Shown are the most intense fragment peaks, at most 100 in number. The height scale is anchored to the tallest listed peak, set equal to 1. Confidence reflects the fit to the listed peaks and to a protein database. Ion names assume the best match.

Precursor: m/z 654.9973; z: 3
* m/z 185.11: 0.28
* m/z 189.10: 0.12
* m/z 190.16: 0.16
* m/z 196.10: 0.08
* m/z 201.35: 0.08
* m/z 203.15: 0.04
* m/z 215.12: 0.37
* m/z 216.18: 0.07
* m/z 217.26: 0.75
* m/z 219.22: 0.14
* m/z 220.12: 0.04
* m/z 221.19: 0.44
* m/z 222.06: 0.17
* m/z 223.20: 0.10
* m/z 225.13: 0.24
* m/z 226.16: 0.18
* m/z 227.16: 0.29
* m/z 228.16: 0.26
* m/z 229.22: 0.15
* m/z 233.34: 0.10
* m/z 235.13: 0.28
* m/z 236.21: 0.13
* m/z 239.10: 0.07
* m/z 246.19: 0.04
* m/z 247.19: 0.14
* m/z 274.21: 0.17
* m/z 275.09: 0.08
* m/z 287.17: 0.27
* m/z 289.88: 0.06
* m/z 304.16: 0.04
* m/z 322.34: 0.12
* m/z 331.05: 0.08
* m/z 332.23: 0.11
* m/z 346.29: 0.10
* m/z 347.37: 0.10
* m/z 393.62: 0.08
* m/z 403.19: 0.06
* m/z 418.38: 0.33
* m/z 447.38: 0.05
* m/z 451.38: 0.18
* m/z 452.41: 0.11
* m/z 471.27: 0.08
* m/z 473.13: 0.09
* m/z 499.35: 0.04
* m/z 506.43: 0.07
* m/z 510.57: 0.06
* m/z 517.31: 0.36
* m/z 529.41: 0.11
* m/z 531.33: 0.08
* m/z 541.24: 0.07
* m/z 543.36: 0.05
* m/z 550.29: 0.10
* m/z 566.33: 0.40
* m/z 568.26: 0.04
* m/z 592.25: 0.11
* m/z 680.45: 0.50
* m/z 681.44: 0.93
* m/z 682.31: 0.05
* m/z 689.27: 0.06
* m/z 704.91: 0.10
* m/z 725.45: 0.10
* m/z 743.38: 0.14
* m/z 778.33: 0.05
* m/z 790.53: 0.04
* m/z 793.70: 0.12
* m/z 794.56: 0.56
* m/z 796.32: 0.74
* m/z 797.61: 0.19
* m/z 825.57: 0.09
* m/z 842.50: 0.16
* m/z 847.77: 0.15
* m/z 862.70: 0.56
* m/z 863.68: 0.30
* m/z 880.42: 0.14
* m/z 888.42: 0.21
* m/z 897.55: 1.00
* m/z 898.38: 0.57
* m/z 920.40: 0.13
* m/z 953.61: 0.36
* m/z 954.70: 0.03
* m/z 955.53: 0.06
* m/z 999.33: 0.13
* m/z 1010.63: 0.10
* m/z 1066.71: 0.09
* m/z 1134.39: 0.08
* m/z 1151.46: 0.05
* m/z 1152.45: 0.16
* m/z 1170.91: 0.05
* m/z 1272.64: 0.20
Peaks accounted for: 287.17 -> y2-NH3 | 304.16 -> y2 | 418.38 -> b1 | 451.38 -> y3 | 499.35 -> b2-H2O | 517.31 -> b2 | 566.33 -> y4 | 680.45 -> b3 | 681.44 -> y5 | 682.31 -> y5 M+1 | 778.33 -> y6-H2O | 793.70 -> b4 | 796.32 -> y6 | 897.55 -> y7 | 898.38 -> y7 M+1 | 953.61 -> b5 | 954.70 -> b5 M+1 | 1010.63 -> y8 | 1066.71 -> b6
Possible sequences:
  [iTRAQ8plex]-IVYLC[Carbamidomethyl]ITDDDFER, confident, 99%
Mods: an iTRAQ 8-plex tag on the N-terminus and carbamidomethylation on C5; Error: -0.5 ppm; Neutral mass: 1961.970 Da

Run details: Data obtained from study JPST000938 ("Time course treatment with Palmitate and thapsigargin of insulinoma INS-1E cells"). The sample was obtained from Rattus rattus. Sample details: material: INS-1E insulinoma cells; strain: INS-1E. Protein digestion was performed with trypsin. Mass spectrometer LTQ Orbitrap Velos, fragmentation CID. Fragments were measured at unit resolution, so match them within 0.5 m/z.